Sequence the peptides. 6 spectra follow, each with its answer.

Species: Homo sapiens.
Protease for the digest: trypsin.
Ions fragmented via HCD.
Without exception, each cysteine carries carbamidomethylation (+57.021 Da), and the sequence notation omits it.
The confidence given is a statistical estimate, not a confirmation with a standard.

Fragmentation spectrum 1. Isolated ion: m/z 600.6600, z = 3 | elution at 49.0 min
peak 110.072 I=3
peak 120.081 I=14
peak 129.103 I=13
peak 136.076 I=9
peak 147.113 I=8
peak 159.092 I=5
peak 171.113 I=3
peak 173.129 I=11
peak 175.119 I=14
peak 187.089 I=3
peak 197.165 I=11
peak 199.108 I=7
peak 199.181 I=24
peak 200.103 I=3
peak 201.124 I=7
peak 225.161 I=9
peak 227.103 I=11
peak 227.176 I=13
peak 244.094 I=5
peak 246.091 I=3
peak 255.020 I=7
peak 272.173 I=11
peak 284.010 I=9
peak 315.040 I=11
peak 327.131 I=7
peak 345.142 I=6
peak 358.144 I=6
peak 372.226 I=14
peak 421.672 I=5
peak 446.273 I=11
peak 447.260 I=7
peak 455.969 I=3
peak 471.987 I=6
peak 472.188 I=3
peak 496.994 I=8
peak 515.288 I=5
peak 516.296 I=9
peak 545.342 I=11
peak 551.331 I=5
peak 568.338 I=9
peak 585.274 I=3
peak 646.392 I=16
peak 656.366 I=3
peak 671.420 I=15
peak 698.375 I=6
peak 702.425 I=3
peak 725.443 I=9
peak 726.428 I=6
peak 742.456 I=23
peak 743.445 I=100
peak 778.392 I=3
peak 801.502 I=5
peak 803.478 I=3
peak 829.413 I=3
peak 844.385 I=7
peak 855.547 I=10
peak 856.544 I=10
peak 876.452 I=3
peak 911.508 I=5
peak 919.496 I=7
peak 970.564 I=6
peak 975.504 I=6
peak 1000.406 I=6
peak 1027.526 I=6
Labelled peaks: 175.119 is y1; 446.273 is y4; 545.342 is y5; 646.392 is y6; 743.445 is y7; 372.226 is y7^2+; 227.176 is b2; 698.375 is b7; 829.413 is b8; 778.392 is y15-H2O^2+; 199.181 is a2; 358.144 is PEM internal
Proposed peptides:
1) IIASSPEMN[Deamidated]LPTVSALR (confidence 0.90)
2) IIASSPEMNLPTVSALR at M+1 (confidence 0.10)
The 1 Da shift has two readings: isotope or deamidation.
Mods: deamidation on N9
Precursor mass error: +4.6 ppm

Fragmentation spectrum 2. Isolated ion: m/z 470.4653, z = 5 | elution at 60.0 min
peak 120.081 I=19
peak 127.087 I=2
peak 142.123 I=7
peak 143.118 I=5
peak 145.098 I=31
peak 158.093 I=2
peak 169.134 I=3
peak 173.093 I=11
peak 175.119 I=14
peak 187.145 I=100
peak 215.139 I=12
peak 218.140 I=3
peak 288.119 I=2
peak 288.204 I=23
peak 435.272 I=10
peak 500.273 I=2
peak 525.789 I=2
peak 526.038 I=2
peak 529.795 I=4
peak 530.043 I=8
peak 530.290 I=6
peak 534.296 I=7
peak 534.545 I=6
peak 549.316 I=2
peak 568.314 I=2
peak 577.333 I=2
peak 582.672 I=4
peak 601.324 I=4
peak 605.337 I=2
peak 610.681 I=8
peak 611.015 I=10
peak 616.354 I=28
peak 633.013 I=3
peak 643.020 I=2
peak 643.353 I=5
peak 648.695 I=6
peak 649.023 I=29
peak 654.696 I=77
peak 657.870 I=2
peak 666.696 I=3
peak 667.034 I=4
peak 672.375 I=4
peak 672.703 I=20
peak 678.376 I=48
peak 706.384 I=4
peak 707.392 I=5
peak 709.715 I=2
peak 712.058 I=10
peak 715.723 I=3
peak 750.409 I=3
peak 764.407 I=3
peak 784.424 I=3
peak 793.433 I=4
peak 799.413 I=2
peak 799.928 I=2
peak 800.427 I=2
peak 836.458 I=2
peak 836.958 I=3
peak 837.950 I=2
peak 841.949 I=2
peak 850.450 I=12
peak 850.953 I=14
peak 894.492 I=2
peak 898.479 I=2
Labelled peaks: 175.119 is y1; 288.204 is y2; 435.272 is y3; 218.140 is y3^2+; 549.316 is y4; 799.413 is y6; 898.479 is y7; 601.324 is y9^2+; 657.870 is y10^2+; 582.672 is y13^3+; 616.354 is y14^3+; 654.696 is y15^3+; 678.376 is y16^3+; 712.058 is y17^3+; 215.139 is b2; 158.093 is y1-NH3; 187.145 is a2; 145.098 is TA-CO internal; 173.093 is TA internal; 288.119 is TAD internal; 120.081 is imm. F
Proposed peptides:
1) TITADTFRKLFRVYSNFLR (confidence 0.99)
Mods: none
Precursor mass error: +4.3 ppm

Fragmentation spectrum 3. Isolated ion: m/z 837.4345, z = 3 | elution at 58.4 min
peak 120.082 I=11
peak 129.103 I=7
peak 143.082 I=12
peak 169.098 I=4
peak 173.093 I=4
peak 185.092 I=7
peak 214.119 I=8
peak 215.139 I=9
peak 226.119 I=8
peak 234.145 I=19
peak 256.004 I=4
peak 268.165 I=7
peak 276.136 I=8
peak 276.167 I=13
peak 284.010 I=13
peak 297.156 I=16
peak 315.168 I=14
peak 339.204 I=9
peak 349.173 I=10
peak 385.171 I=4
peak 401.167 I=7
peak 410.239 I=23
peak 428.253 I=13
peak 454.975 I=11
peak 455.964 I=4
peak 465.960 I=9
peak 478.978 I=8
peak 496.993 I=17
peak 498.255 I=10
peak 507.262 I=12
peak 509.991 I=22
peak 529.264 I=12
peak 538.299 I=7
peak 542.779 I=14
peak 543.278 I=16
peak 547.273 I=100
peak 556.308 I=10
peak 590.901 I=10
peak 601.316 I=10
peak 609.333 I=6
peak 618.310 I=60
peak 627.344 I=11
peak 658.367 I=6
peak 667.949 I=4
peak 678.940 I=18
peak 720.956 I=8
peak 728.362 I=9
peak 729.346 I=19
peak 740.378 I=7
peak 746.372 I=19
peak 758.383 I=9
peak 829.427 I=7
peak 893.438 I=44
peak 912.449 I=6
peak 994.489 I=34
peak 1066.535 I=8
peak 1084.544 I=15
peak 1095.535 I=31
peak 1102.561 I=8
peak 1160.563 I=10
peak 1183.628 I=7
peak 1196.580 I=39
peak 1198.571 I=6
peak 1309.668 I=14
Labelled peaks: 234.145 is y2; 349.173 is y3; 547.273 is y5; 618.310 is y6; 746.372 is y7; 893.438 is y8; 994.489 is y9; 1095.535 is y10; 1196.580 is y11; 1309.668 is y12; 143.082 is b2; 214.119 is b3; 315.168 is b4; 428.253 is b5; 556.308 is b6; 627.344 is b7; 758.383 is b8; 829.427 is b9; 1102.561 is b12; 129.103 is y1-H2O; 529.264 is y5-H2O; 728.362 is y7-H2O; 729.346 is y7-NH3; 297.156 is b4-H2O; 410.239 is b5-H2O; 538.299 is b6-H2O; 609.333 is b7-H2O; 1084.544 is b12-H2O; 1183.628 is b13-H2O; 169.098 is AP internal; 173.093 is AT internal; 215.139 is TL internal; 276.136 is FQ internal; 385.171 is APTD internal; 401.167 is PTDS internal; 120.082 is imm. F
Proposed peptides:
1) AAATLQAMATTAVLTTTFQAPTDSK (confidence 0.99)
Mods: none
Precursor mass error: +3.3 ppm

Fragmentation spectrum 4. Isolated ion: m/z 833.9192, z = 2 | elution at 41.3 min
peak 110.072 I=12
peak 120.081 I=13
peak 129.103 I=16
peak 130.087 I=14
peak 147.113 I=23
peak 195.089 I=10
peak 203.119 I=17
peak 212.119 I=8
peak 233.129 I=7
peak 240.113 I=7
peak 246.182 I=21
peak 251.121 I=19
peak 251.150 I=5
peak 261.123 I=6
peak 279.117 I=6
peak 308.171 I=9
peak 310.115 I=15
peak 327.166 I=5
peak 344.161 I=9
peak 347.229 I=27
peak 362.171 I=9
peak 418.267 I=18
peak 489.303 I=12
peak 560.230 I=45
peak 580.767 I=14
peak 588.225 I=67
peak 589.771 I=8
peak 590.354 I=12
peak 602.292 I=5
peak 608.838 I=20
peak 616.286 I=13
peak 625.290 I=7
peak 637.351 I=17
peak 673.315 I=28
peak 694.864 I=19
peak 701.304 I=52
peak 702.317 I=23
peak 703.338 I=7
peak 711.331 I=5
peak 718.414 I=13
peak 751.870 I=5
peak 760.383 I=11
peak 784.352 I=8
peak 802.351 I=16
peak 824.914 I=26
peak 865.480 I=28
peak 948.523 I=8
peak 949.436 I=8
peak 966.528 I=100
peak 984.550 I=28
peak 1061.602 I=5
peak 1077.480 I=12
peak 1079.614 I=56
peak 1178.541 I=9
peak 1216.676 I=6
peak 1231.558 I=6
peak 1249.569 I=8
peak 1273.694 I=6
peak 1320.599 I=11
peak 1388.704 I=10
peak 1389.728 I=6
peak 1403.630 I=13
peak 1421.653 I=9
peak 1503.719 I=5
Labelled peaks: 147.113 is y1; 246.182 is y2; 347.229 is y3; 418.267 is y4; 489.303 is y5; 590.354 is y6; 718.414 is y7; 865.480 is y8; 966.528 is y9; 1079.614 is y10; 1216.676 is y11; 608.838 is y11^2+; 1273.694 is y12; 637.351 is y12^2+; 694.864 is y13^2+; 760.383 is y14^2+; 279.117 is b2; 588.225 is b5; 701.304 is b6; 802.351 is b7; 1077.480 is b9; 1178.541 is b10; 589.771 is b10^2+; 1249.569 is b11; 625.290 is b11^2+; 1320.599 is b12; 1421.653 is b13; 711.331 is b13^2+; 129.103 is y1-H2O; 130.087 is y1-NH3; 948.523 is y9-H2O; 1061.602 is y10-H2O; 784.352 is b7-H2O; 580.767 is b10-H2O^2+; 1231.558 is b11-H2O; 616.286 is b11-H2O^2+; 251.121 is a2; 560.230 is a5; 673.315 is a6; 824.914 is precursor-H2O^2+; 195.089 is GH internal; 251.150 is HI internal; 308.171 is GHI internal; 310.115 is DGH internal; 110.072 is imm. H; 120.081 is imm. F
Proposed peptides:
1) FMDGHITFQTAATVK (confidence 0.99)
Mods: none
Precursor mass error: +3.2 ppm

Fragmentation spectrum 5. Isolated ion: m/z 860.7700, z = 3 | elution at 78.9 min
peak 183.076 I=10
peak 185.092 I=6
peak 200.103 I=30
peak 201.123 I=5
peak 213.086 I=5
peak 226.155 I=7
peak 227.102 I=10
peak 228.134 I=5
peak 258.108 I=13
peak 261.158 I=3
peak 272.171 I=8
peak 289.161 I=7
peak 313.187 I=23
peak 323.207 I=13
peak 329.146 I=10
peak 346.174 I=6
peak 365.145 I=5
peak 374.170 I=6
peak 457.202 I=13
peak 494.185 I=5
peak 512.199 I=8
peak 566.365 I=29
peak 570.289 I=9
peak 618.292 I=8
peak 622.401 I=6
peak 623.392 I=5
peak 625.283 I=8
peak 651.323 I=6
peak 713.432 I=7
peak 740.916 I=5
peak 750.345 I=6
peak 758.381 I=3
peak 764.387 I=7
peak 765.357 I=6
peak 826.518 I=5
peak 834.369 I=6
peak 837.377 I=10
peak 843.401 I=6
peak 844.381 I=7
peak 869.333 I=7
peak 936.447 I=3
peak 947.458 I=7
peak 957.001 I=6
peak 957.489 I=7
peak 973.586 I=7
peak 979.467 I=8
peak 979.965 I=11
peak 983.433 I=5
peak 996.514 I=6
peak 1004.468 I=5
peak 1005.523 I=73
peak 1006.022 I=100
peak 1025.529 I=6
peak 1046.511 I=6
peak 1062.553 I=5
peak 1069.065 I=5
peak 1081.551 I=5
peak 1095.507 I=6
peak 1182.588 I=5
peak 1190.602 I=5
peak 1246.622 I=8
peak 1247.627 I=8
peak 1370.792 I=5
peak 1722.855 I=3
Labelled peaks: 289.161 is y2; 618.292 is y5; 834.369 is y7; 947.458 is y8; 1046.511 is y9; 1246.622 is y11; 957.001 is y17^2+; 1005.523 is y18^2+; 1190.602 is y21^2+; 200.103 is b2; 329.146 is b3; 457.202 is b4; 570.289 is b5; 764.387 is b7; 996.514 is y18-H2O^2+; 183.076 is b2-NH3; 651.323 is PPGVYH internal; 1006.022 is y18^2+ M+1; 1247.627 is y11 M+1
Proposed peptides:
1) AQEQIPPGVYHISLVLTDSQNNR at M+1 (confidence 0.90)
Mods: none

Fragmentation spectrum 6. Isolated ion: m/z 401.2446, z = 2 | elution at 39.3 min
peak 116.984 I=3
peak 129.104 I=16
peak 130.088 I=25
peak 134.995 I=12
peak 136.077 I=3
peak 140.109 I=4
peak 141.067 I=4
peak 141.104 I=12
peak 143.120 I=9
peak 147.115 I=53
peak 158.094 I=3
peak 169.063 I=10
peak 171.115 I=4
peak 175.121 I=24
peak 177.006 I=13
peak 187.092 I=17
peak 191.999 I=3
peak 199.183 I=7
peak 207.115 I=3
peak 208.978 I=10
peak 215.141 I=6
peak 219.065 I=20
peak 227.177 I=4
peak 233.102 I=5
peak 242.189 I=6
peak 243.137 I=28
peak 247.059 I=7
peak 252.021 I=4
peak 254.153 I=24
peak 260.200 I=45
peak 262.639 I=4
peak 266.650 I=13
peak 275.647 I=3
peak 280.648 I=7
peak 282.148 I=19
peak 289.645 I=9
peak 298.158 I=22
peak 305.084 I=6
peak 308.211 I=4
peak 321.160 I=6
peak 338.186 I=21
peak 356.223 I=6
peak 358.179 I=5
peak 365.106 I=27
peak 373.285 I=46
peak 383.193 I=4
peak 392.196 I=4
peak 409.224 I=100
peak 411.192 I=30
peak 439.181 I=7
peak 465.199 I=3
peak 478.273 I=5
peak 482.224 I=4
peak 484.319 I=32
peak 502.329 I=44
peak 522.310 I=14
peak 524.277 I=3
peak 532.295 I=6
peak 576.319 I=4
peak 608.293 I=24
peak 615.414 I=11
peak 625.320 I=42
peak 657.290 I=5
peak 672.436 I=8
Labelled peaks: 147.115 is y1; 260.200 is y2; 373.285 is y3; 502.329 is y4; 615.414 is y5; 308.211 is y5^2+; 672.436 is y6; 129.104 is y1-H2O; 130.088 is y1-NH3; 242.189 is y2-H2O; 484.319 is y4-H2O; 169.063 is b2-H2O; 282.148 is b3-H2O; 411.192 is b4-H2O; 524.277 is b5-H2O; 356.223 is LEL internal
Proposed peptides:
1) EGLELLK (confidence 0.90)
Mods: none
Precursor mass error: +12.8 ppm